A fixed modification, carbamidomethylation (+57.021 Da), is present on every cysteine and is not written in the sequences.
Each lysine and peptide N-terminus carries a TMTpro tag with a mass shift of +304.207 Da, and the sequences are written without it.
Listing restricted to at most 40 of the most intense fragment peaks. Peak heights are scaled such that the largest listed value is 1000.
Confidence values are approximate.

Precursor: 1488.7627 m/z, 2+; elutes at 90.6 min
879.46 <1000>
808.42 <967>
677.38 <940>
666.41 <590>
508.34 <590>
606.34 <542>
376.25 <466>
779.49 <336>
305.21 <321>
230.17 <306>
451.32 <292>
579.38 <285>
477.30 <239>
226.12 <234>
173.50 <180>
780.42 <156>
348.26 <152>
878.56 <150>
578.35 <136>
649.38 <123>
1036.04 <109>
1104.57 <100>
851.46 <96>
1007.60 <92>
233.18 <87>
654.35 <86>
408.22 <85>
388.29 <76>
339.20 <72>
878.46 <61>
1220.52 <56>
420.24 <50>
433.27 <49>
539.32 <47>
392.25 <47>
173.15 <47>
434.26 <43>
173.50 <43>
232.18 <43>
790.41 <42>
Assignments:
ion	m/z
PQ internal	226.12
tag ion	305.21
PQL internal	339.20
a1	348.26
b1	376.25
y1	451.32
b2	477.30
y2	508.34
PQLSL internal	539.32
a3	578.35
y3	579.38
b3	606.34
y4-NH3	649.38
PQLSLD internal	654.35
y4	666.41
b4	677.38
y5	779.49
a5	780.42
b5-H2O	790.41
b5	808.42
a6	851.46
y6	878.56
b6	879.46
y7	1007.60
b8	1104.57
Sequence: ATEAMAPQLSLDNCYEVLSAGK, 0.99
Formula: C116[13C]14H212N28[15N]4O42S2 | Cleavages seen: 14 of 21 | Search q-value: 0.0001 | From protein: Kelch repeat and BTB domain containing 11 (Kbtbd11, D4A5J1) | Species: Rattus norvegicus | Measured neutral mass: 2975.511 Da

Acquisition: The sample was sourced from Rattus norvegicus. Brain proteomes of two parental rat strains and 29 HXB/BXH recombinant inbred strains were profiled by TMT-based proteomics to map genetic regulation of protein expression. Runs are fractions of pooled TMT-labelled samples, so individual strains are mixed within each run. Recorded for this sample: material: whole brain. The digesting enzyme was trypsin. Fragmentation: HCD; instrument: Orbitrap Fusion.